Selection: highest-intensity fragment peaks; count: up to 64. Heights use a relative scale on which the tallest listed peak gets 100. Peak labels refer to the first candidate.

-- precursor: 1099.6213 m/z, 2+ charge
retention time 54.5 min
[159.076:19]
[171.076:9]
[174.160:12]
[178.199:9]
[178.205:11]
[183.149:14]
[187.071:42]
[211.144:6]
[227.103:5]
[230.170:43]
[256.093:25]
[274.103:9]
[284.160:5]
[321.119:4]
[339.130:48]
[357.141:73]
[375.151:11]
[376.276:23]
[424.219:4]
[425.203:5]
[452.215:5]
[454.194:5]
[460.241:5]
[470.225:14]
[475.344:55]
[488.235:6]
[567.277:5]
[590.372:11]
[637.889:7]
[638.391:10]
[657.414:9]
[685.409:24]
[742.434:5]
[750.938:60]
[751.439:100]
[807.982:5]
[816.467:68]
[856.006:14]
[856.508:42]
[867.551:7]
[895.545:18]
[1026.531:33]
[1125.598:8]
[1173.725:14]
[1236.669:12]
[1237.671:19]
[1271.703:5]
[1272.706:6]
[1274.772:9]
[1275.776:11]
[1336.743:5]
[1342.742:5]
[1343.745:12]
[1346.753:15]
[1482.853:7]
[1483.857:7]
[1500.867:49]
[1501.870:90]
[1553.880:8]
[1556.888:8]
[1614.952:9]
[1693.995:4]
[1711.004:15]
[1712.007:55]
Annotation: 751.439: y_9++ M+1 | 357.141: b_4-H2O | 816.467: y_5 | 750.938: y_9++ | 475.344: y_2 | 1500.867: y_9 | 230.170: tag ion | 187.071: b_2 | 256.093: b_3-H2O | 685.409: PETK[TMT6plex] internal | 376.276: y_1 | 159.076: a_2 | 895.545: PIPETK[TMT6plex] internal | 1711.004: y_11 | 1173.725: y_6 | 856.006: y_11++ | 470.225: b_5-H2O | 183.149: IP-CO internal | 375.151: b_4 | 590.372: y_3 | 1275.776: y_7 M+1 | 274.103: b_3 | 1274.772: y_7 | 1483.857: y_9-H2O M+1 | 1482.853: y_9-H2O | 211.144: IP internal | 488.235: b_5 | 567.277: b_6-H2O | 460.241: a_5 | 227.103: PE internal
Proposed peptides:
- DASTIPIPETK[TMT6plex]PEDVK[TMT6plex] - confident, 99%
Modifications: a TMT 6/10/11-plex tag on K11 and a TMT 6/10/11-plex tag on K16 | Error: +1.5 ppm | Bond coverage: 11 of 15 | Protein: High mobility group nucleosome-binding domain-containing protein 5 (Hmgn5, Q9JL35) | Position in protein: 54-69 | Protein's organism: Mus musculus | Residues the ladder does not order: D1-A2, P6-I7, P8-E9, P12-E13

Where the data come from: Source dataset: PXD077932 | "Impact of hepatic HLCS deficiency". The sample was sourced from Mus musculus. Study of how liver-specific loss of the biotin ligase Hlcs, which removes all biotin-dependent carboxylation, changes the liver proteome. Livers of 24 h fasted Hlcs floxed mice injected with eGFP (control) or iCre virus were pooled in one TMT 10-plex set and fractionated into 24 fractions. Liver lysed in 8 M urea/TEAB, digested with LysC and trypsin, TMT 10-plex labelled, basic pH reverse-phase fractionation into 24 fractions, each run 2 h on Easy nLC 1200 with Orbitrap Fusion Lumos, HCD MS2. Sample conditions: run type: fraction series; material: liver; genotype: Hlcs floxed; time: 24 h fasted; tmt mix: eGFP-injected control and iCre-injected Hlcs liver knockout; fraction: 18. Proteins were subjected to digestion with trypsin. Setup: Orbitrap Fusion Lumos, HCD.